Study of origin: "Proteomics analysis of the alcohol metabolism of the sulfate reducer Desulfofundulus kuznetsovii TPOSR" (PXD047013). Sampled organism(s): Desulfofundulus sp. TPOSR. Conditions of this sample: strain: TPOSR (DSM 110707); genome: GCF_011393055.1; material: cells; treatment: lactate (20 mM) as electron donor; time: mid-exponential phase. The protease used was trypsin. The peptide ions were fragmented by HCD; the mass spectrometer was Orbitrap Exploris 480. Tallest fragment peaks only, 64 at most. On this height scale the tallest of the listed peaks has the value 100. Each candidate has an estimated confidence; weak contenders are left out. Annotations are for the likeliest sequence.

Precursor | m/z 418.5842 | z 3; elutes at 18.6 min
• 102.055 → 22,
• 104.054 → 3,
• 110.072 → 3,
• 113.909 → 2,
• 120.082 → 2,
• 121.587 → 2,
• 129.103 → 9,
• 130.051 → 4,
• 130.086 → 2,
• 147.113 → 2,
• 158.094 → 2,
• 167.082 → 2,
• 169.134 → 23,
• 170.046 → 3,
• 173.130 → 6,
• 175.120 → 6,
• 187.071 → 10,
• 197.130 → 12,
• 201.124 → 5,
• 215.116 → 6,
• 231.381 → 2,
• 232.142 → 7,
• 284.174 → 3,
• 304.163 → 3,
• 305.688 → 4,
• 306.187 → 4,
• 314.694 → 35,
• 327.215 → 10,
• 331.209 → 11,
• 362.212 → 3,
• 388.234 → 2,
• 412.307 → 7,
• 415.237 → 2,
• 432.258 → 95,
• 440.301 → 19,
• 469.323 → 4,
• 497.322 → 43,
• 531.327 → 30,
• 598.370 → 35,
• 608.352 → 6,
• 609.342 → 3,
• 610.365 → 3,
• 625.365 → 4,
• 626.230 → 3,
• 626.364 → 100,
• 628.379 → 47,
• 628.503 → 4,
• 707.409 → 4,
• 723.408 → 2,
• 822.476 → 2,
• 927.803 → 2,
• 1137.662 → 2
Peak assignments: {"175.120": "y1 +R", "232.142": "y2 +G", "331.209": "y3 +V", "432.258": "y4 +T", "531.327": "y5 +V", "628.379": "y6 +P", "314.694": "y6^2", "327.215": "b3 +RVA", "440.301": "b4 +L", "497.322": "b5 +G", "626.364": "b6 +E", "362.212": "b7^2 +P", "158.094": "y1-NH3", "215.116": "y2-NH3", "415.237": "y4-NH3", "610.365": "y6-H2O", "305.688": "y6-H2O^2", "608.352": "b6-H2O", "609.342": "b6-NH3", "412.307": "a4", "469.323": "a5", "598.370": "a6", "169.134": "int PV-CO", "173.130": "int VT-CO", "187.071": "int GE", "197.130": "int PV", "201.124": "int VT", "102.055": "imm E"}
Sequence: RVALGEPVTVGR (prob. 0.99)
Chemical formula: C54H96N18O16
Share of listed intensity explained: 88%
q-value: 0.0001
Protein: NADPH-dependent glutamate synthase beta chain (SAMN02745219_00786, A0A1M6CWT1)
Observed mass: 1252.731 Da
Order not shown by the fragments: R1-A3